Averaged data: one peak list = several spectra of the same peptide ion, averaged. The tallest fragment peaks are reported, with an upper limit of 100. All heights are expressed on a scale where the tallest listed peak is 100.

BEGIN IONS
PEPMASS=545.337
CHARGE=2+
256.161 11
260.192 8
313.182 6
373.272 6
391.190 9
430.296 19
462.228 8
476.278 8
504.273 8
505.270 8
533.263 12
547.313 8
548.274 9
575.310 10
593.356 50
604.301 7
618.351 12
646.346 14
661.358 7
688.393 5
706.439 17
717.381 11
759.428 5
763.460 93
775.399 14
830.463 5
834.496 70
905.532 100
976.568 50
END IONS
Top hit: LAAAGIYGILK
Reliability: firm
Not ruled out: nothing close
Mods: none
Order not shown by the fragments: L10-K11
Ions assigned: {"260.192": "y2", "373.272": "y3", "430.296": "y4", "593.356": "y5", "706.439": "y6", "763.460": "y7", "834.496": "y8", "905.532": "y9", "976.568": "y10", "256.161": "b3", "717.381": "b8", "830.463": "b9", "313.182": "int AAGI", "391.190": "int GIYG"}

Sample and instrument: The sample material stems from Zea mays. Fragment ions were generated by CID.